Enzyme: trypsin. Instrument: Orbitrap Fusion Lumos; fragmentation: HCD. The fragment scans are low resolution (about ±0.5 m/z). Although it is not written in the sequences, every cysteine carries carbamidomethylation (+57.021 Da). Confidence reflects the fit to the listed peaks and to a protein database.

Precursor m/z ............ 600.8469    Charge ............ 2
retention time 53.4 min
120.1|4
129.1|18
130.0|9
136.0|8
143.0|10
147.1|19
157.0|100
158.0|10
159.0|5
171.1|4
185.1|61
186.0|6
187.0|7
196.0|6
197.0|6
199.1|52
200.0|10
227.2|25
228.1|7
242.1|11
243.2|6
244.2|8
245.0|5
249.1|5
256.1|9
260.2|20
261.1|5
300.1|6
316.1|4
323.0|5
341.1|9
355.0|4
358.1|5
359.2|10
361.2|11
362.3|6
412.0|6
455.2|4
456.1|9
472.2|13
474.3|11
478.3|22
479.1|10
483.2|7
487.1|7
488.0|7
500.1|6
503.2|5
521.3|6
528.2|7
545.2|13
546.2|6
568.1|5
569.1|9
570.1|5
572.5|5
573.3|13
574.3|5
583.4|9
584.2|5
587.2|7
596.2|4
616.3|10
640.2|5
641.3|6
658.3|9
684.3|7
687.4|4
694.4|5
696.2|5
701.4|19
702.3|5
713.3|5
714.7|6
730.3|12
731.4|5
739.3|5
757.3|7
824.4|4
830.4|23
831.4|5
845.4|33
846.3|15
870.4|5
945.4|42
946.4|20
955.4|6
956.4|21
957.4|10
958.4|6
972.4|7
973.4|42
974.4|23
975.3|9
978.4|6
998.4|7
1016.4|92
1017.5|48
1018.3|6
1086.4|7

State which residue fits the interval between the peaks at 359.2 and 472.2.
A difference of 113.0 is observed; it matches leucine or isoleucine (L/I), residue mass 113.1.

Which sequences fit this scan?
ALADEQTLVLK (99%)

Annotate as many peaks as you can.
147.1 -> y1 | 260.2 -> y2 | 359.2 -> y3 | 472.2 -> y4 | 573.3 -> y5 | 701.4 -> y6 | 830.4 -> y7 | 945.4 -> y8 | 1016.4 -> y9 | 185.1 -> b2 | 256.1 -> b3 | 129.1 -> y1-H2O | 242.1 -> y2-H2O | 824.4 -> b8-H2O | 157.0 -> a2 | 574.3 -> y5 iso1 | 702.3 -> y6 iso1 | 831.4 -> y7 iso1 | 946.4 -> y8 iso1 | 1017.5 -> y9 iso1